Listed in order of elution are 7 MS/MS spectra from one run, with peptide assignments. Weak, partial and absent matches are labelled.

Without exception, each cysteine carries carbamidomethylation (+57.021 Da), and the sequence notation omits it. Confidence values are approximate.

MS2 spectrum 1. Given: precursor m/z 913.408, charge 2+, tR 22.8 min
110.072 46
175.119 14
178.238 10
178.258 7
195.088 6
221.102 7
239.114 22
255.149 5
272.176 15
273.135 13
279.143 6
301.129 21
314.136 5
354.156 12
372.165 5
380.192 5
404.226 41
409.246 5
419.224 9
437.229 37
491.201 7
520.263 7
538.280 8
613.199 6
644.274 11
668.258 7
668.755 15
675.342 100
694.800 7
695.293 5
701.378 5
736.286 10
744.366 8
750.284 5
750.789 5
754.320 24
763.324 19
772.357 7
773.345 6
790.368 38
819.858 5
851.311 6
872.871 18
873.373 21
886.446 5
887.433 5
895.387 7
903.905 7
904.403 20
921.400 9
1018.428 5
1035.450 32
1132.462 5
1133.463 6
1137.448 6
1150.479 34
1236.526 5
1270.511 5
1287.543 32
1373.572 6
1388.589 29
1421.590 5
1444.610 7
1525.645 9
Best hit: WIHTHDNMDGVDQTR picked at isotope +1
Confidence: near certain
Modified residues: none; Molecular formula: C76H113N25O26S; Calculated monoisotopic mass: 1823.8009 Da; Share of listed intensity explained: 71%; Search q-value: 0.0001; Observed mass: 1824.801 Da (M+1 peak)
Ions assigned:
110.072 46 imm H
175.119 14 y1
178.238 10 none
178.258 7 none
195.088 6 none
221.102 7 int(HT-H2O)
239.114 22 int(HT)
255.149 5 none
272.176 15 a2
273.135 13 none
279.143 6 none
301.129 21 none
314.136 5 none
354.156 12 none
372.165 5 none
380.192 5 none
404.226 41 y3
409.246 5 none
419.224 9 b3-H2O
437.229 37 b3
491.201 7 int(HTHD)
520.263 7 b4-H2O
538.280 8 b4
613.199 6 none
644.274 11 y11++
668.258 7 none
668.755 15 none
675.342 100 b5
694.800 7 y12++
695.293 5 none
701.378 5 none
736.286 10 none
744.366 8 none
750.284 5 none
750.789 5 none
754.320 24 y13-H2O++
763.324 19 y13++
772.357 7 b6-H2O
773.345 6 y7-NH3
790.368 38 b6
819.858 5 y14++
851.311 6 none
872.871 18 none
873.373 21 none
886.446 5 none
887.433 5 none
895.387 7 none
903.905 7 parent-H2O++
904.403 20 b7
921.400 9 y8
1018.428 5 b8-NH3
1035.450 32 b8
1132.462 5 b9-H2O
1133.463 6 b9-NH3
1137.448 6 none
1150.479 34 b9
1236.526 5 none
1270.511 5 y11-NH3
1287.543 32 y11
1373.572 6 none
1388.589 29 y12
1421.590 5 b12
1444.610 7 none
1525.645 9 y13

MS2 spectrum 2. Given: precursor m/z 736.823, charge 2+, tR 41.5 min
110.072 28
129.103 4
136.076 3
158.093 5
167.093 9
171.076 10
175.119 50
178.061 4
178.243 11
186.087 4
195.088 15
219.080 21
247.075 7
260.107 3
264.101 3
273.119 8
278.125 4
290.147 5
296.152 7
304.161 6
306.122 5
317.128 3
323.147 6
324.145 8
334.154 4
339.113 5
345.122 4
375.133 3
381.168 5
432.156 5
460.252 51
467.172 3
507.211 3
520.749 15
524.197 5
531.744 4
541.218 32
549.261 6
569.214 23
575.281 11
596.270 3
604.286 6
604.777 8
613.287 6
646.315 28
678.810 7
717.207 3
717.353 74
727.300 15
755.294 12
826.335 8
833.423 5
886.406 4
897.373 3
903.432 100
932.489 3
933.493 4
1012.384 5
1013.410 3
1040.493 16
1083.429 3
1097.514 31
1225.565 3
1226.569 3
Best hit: DMQGHWAADAVDR picked at isotope +1
Confidence: near certain
Modified residues: none; Molecular formula: C61H90N20O21S; Calculated monoisotopic mass: 1470.6310 Da; Share of listed intensity explained: 87%; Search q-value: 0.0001; Source protein: SLH domain-containing protein (Moth_2145, Q2RGK4); Observed mass: 1471.631 Da (M+1 peak)
Ions assigned:
110.072 28 imm H
129.103 4 none
136.076 3 none
158.093 5 y1-NH3
167.093 9 int(GH-CO)
171.076 10 none
175.119 50 y1
178.061 4 none
178.243 11 none
186.087 4 int(QG)
195.088 15 int(GH)
219.080 21 a2
247.075 7 b2
260.107 3 int(MQ)
264.101 3 none
273.119 8 y2-NH3
278.125 4 none
290.147 5 y2
296.152 7 int(HW-CO)
304.161 6 none
306.122 5 none
317.128 3 int(MQG)
323.147 6 int(QGH)
324.145 8 int(HW)
334.154 4 none
339.113 5 none
345.122 4 none
375.133 3 b3
381.168 5 int(GHW)
432.156 5 b4
460.252 51 y4
467.172 3 none
507.211 3 none
520.749 15 y9++
524.197 5 none
531.744 4 none
541.218 32 a5
549.261 6 y10++
569.214 23 b5
575.281 11 y5
596.270 3 none
604.286 6 y11-H2O++
604.777 8 y11-NH3++
613.287 6 y11++
646.315 28 y6
678.810 7 y12++
717.207 3 none
717.353 74 y7
727.300 15 a6
755.294 12 b6
826.335 8 b7
833.423 5 none
886.406 4 y8-NH3
897.373 3 b8
903.432 100 y8
932.489 3 none
933.493 4 none
1012.384 5 b9
1013.410 3 none
1040.493 16 y9
1083.429 3 b10
1097.514 31 y10
1225.565 3 y11
1226.569 3 y11 13C

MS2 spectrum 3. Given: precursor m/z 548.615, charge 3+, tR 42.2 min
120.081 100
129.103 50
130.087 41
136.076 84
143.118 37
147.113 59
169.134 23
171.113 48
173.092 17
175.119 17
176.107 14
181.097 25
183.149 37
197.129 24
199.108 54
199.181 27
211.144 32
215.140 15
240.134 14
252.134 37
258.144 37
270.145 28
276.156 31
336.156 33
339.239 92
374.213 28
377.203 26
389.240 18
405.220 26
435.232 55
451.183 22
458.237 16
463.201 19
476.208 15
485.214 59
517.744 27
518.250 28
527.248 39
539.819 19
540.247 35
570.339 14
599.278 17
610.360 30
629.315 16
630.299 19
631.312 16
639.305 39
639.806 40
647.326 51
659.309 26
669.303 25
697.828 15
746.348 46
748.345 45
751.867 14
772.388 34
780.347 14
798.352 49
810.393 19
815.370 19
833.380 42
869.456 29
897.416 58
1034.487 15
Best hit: GIT[-18.0106]IATAHVEYETEK
Confidence: toss-up
Next best: GITIAT[-18.0106]AHVEYETEK - long shot
Observed mass: 1642.823 Da
Ions assigned, assuming the first:
120.081 100 none
129.103 50 y1-H2O
130.087 41 y1-NH3
136.076 84 imm Y
143.118 37 a2
147.113 59 y1
169.134 23 none
171.113 48 b2
173.092 17 none
175.119 17 none
176.107 14 none
181.097 25 none
183.149 37 none
197.129 24 none
199.108 54 none
199.181 27 none
211.144 32 none
215.140 15 none
240.134 14 none
252.134 37 none
258.144 37 y2-H2O
270.145 28 none
276.156 31 y2
336.156 33 none
339.239 92 none
374.213 28 b8++
377.203 26 y3
389.240 18 none
405.220 26 none
435.232 55 none
451.183 22 none
458.237 16 none
463.201 19 none
476.208 15 none
485.214 59 none
517.744 27 y8++
518.250 28 y8++ 13C
527.248 39 none
539.819 19 none
540.247 35 none
570.339 14 none
599.278 17 none
610.360 30 b7
629.315 16 none
630.299 19 y11-H2O++
631.312 16 none
639.305 39 y11++
639.806 40 y11++ 13C
647.326 51 none
659.309 26 none
669.303 25 none
697.828 15 none
746.348 46 none
748.345 45 none
751.867 14 none
772.388 34 none
780.347 14 y6-H2O
798.352 49 y6
810.393 19 none
815.370 19 none
833.380 42 none
869.456 29 none
897.416 58 y7
1034.487 15 y8

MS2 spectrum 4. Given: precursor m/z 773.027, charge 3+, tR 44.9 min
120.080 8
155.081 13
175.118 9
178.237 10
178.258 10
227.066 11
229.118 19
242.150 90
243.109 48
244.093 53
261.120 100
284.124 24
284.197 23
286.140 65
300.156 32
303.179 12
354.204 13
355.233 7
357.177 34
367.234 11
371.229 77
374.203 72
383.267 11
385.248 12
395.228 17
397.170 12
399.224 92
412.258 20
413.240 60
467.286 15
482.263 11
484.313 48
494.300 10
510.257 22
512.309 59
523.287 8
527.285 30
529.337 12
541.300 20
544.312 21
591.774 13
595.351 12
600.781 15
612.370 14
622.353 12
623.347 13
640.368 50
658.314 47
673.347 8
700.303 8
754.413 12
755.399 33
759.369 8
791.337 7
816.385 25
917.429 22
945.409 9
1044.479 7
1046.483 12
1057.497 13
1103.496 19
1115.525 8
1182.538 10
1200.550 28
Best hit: SGAFGGQEGPGVAPGETGTPEEQR picked at isotope +2
Confidence: near certain
Modified residues: none; Molecular formula: C96H147N29O38; Calculated monoisotopic mass: 2314.0462 Da; Share of listed intensity explained: 16%; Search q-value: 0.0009; Observed mass: 2316.059 Da (M+2 peak)
Ions assigned:
120.080 8 imm F
155.081 13 none
175.118 9 y1
178.237 10 none
178.258 10 none
227.066 11 none
229.118 19 none
242.150 90 none
243.109 48 none
244.093 53 none
261.120 100 none
284.124 24 none
284.197 23 none
286.140 65 none
300.156 32 none
303.179 12 y2
354.204 13 none
355.233 7 none
357.177 34 none
367.234 11 none
371.229 77 none
374.203 72 none
383.267 11 none
385.248 12 none
395.228 17 none
397.170 12 none
399.224 92 none
412.258 20 none
413.240 60 none
467.286 15 none
482.263 11 none
484.313 48 none
494.300 10 none
510.257 22 none
512.309 59 none
523.287 8 none
527.285 30 none
529.337 12 none
541.300 20 none
544.312 21 none
591.774 13 y11-H2O++
595.351 12 none
600.781 15 y11++
612.370 14 none
622.353 12 none
623.347 13 none
640.368 50 none
658.314 47 y5
673.347 8 none
700.303 8 none
754.413 12 none
755.399 33 none
759.369 8 y6
791.337 7 b9
816.385 25 y7
917.429 22 y8
945.409 9 b11
1044.479 7 b12
1046.483 12 y9
1057.497 13 none
1103.496 19 y10
1115.525 8 b13
1182.538 10 y11-H2O
1200.550 28 y11

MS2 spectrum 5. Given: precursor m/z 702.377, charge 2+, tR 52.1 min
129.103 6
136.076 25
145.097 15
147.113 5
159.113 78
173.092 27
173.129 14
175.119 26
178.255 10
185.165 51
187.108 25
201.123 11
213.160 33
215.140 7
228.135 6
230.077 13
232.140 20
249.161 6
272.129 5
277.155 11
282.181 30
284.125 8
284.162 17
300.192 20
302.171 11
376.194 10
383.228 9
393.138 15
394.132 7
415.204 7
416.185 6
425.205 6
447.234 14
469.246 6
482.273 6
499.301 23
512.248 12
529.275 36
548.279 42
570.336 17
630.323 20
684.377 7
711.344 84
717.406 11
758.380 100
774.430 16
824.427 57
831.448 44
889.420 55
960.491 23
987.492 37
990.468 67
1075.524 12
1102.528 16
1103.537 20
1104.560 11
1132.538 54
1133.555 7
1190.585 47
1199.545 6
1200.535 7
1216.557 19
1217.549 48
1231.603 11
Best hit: IVSLTMGATPAEGR picked at isotope +1
Confidence: near certain
Modified residues: none; Molecular formula: C59H103N17O20S; Calculated monoisotopic mass: 1401.7286 Da; Share of listed intensity explained: 37%; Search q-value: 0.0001; Observed mass: 1402.739 Da (M+1 peak)
Ions assigned:
129.103 6 none
136.076 25 none
145.097 15 none
147.113 5 none
159.113 78 none
173.092 27 none
173.129 14 none
175.119 26 y1
178.255 10 none
185.165 51 a2
187.108 25 none
201.123 11 none
213.160 33 b2
215.140 7 none
228.135 6 none
230.077 13 none
232.140 20 y2
249.161 6 none
272.129 5 none
277.155 11 none
282.181 30 b3-H2O
284.125 8 none
284.162 17 int(SLT-H2O)
300.192 20 b3
302.171 11 int(SLT)
376.194 10 none
383.228 9 none
393.138 15 none
394.132 7 none
415.204 7 none
416.185 6 none
425.205 6 none
447.234 14 none
469.246 6 none
482.273 6 none
499.301 23 none
512.248 12 y5-NH3
529.275 36 y5
548.279 42 none
570.336 17 none
630.323 20 y6
684.377 7 b7-H2O
711.344 84 none
717.406 11 none
758.380 100 y8
774.430 16 none
824.427 57 none
831.448 44 none
889.420 55 y9
960.491 23 none
987.492 37 none
990.468 67 y10
1075.524 12 none
1102.528 16 none
1103.537 20 none
1104.560 11 none
1132.538 54 none
1133.555 7 none
1190.585 47 y12
1199.545 6 none
1200.535 7 none
1216.557 19 none
1217.549 48 none
1231.603 11 none

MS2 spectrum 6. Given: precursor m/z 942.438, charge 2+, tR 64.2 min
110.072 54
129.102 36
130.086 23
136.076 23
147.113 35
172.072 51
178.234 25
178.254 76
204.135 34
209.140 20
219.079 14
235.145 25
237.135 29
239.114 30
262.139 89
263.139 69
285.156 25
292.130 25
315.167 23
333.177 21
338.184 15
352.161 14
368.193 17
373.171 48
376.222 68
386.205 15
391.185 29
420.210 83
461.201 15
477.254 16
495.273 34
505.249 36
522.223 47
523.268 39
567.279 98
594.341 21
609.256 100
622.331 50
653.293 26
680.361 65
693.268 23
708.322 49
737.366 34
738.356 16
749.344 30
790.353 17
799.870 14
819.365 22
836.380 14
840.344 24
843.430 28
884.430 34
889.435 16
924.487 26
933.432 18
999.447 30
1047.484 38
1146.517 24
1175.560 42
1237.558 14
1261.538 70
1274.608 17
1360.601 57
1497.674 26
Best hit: GNLTHVDFYQVSMEDK picked at isotope +1
Confidence: near certain
Modified residues: none; Molecular formula: C82H123N21O28S; Calculated monoisotopic mass: 1881.8567 Da; Share of listed intensity explained: 64%; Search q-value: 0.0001; Observed mass: 1882.861 Da (M+1 peak)
Ions assigned:
110.072 54 imm H
129.102 36 y1-H2O
130.086 23 y1-NH3
136.076 23 imm Y
147.113 35 y1
172.072 51 b2
178.234 25 none
178.254 76 none
204.135 34 none
209.140 20 int(HV-CO)
219.079 14 int(SM)
235.145 25 none
237.135 29 int(HV)
239.114 30 int(TH)
262.139 89 y2
263.139 69 none
285.156 25 b3
292.130 25 int(YQ)
315.167 23 int(QVS)
333.177 21 none
338.184 15 int(THV)
352.161 14 int(HVD)
368.193 17 b4-H2O
373.171 48 y3-H2O
376.222 68 none
386.205 15 b4
391.185 29 y3
420.210 83 none
461.201 15 none
477.254 16 none
495.273 34 none
505.249 36 b5-H2O
522.223 47 y4
523.268 39 b5
567.279 98 none
594.341 21 a6
609.256 100 y5
622.331 50 b6
653.293 26 none
680.361 65 none
693.268 23 none
708.322 49 y6
737.366 34 b7
738.356 16 none
749.344 30 y12++
790.353 17 none
799.870 14 y13++
819.365 22 y7-NH3
836.380 14 y7
840.344 24 none
843.430 28 none
884.430 34 b8
889.435 16 none
924.487 26 none
933.432 18 parent-NH3++
999.447 30 y8
1047.484 38 b9
1146.517 24 y9
1175.560 42 b10
1237.558 14 none
1261.538 70 y10
1274.608 17 b11
1360.601 57 y11
1497.674 26 y12

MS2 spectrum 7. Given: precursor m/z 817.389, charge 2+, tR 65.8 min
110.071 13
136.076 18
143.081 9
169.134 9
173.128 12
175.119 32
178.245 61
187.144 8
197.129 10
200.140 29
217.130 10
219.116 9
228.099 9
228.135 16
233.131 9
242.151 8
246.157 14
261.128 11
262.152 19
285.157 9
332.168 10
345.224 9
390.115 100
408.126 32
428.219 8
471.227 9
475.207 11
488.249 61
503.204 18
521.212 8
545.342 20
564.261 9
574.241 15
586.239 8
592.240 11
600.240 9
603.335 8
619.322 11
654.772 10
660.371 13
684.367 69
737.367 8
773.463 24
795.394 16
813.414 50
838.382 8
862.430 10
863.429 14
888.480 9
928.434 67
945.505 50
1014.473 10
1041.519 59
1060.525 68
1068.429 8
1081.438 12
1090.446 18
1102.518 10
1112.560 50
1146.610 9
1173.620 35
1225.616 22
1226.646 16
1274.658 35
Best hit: EMM[+15.9949]LAIDEPVPESR picked at isotope +1
Confidence: very likely
Next best: EM[+15.9949]MLAIDEPVPESR picked at isotope +1 - long shot
Modified residues: oxidation on M3; Molecular formula: C68H113N17O25S2; Calculated monoisotopic mass: 1631.7535 Da; Share of listed intensity explained: 48%; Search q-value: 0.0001; Observed mass: 1632.763 Da (M+1 peak)
Ions assigned, assuming the first:
110.071 13 none
136.076 18 none
143.081 9 none
169.134 9 int(PV-CO)
173.128 12 none
175.119 32 y1
178.245 61 none
187.144 8 none
197.129 10 int(PV)
200.140 29 none
217.130 10 none
219.116 9 none
228.099 9 none
228.135 16 none
233.131 9 int(M[+15.9949]L-CO)
242.151 8 none
246.157 14 none
261.128 11 int(M[+15.9949]L)
262.152 19 y2
285.157 9 none
332.168 10 none
345.224 9 none
390.115 100 b3-H2O
408.126 32 b3
428.219 8 none
471.227 9 y4-NH3
475.207 11 none
488.249 61 y4
503.204 18 b4-H2O
521.212 8 b4
545.342 20 none
564.261 9 none
574.241 15 b5-H2O
586.239 8 none
592.240 11 b5
600.240 9 none
603.335 8 none
619.322 11 none
654.772 10 none
660.371 13 none
684.367 69 y6
737.367 8 none
773.463 24 none
795.394 16 y7-H2O
813.414 50 y7
838.382 8 none
862.430 10 none
863.429 14 none
888.480 9 none
928.434 67 y8
945.505 50 none
1014.473 10 none
1041.519 59 y9
1060.525 68 none
1068.429 8 none
1081.438 12 none
1090.446 18 none
1102.518 10 none
1112.560 50 y10
1146.610 9 none
1173.620 35 none
1225.616 22 none
1226.646 16 none
1274.658 35 none

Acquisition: The sample was obtained from Moorella thermoacetica ATCC 39073. Recorded for this sample: strain: ATCC 39073. Protease for the digest: trypsin. For these measurements the instrument was Orbitrap Fusion Lumos and fragmentation was done by HCD.